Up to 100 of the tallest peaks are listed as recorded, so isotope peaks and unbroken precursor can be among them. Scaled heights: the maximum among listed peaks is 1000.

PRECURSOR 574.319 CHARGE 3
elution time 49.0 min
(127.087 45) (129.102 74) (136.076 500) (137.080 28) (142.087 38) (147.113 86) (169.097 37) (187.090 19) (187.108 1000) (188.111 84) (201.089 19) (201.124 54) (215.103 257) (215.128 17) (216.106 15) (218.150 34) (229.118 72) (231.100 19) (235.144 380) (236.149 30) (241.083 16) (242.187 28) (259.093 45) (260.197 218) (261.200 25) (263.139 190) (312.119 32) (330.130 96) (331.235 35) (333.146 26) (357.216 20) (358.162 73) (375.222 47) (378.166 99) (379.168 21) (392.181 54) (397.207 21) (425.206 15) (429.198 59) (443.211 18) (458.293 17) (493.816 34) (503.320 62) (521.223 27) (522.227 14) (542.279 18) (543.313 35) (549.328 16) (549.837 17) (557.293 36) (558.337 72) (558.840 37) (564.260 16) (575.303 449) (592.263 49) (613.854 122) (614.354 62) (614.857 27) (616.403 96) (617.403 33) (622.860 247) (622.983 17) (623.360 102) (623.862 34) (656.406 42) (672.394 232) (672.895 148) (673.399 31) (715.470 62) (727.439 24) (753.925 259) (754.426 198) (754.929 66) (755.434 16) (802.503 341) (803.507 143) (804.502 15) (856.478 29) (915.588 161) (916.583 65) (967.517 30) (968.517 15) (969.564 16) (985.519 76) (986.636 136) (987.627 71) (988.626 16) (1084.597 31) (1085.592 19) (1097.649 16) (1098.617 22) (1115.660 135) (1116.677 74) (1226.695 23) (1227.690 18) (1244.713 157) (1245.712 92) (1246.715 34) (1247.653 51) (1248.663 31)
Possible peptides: {"DVYVEEAISVLKDLK": "99%"}
PTMs: none
Explained intensity: 81%
Source protein: Carboxyl-terminal protease (Celly_0783, F0RCD8)
Position in protein: 679-693
Taxon: Cellulophaga lytica
Order taken from the database: D1-V2
Assignments: 129.102 y1-H2O | 136.076 Y immonium | 137.080 Y immonium isotope | 147.113 y1 | 187.108 a2 | 188.111 a2 isotope | 201.089 int. EA | 201.124 int. IS | 215.103 b2 | 216.106 b2 isotope | 229.118 int. VE | 231.100 int. EE-CO | 235.144 int. VY-CO | 236.149 int. VY-CO isotope | 241.083 int. EE-H2O | 242.187 y2-H2O | 259.093 int. EE | 260.197 y2 | 261.200 y2 isotope | 263.139 int. VY | 312.119 int. EEA-H2O | 330.130 int. EEA | 357.216 y3-H2O | 358.162 int. VEE | 375.222 y3 | 378.166 b3 | 379.168 b3 isotope | 392.181 int. YVE | 429.198 int. VEEA | 443.211 int. EEAI | 458.293 y8++ | 493.816 y9++ | 503.320 y4 | 521.223 int. YVEE | 522.227 int. YVEE isotope | 549.328 y10-H2O++ | 558.337 y10++ | 558.840 y10++ isotope | 613.854 y11-H2O++ | 614.354 y11-H2O++ isotope | 614.857 y11-H2O++ 2nd isotope | 616.403 y5 | 617.403 y5 isotope | 622.860 y11++ | 623.360 y11++ isotope | 623.862 y11++ 2nd isotope | 672.394 y12++ | 672.895 y12++ isotope | 673.399 y12++ 2nd isotope | 715.470 y6 | 753.925 y13++ | 754.426 y13++ isotope | 754.929 y13++ 2nd isotope | 755.434 y13++ 3rd isotope | 802.503 y7 | 803.507 y7 isotope | 915.588 y8 | 916.583 y8 isotope | 1097.649 y10-H2O | 1115.660 y10 | 1226.695 y11-H2O | 1227.690 y11-H2O isotope | 1244.713 y11 | 1245.712 y11 isotope | 1246.715 y11 2nd isotope

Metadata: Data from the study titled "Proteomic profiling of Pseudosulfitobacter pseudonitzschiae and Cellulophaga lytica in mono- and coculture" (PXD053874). Organisms in this study: Cellulophaga lytica and Pseudosulfitobacter pseudonitzschiae. Sample conditions: material: cells from agar colonies; medium: RMAR agar (1.2% agar). enzyme=trypsin. MS instrument: Orbitrap Exploris 480 | fragmentation: HCD.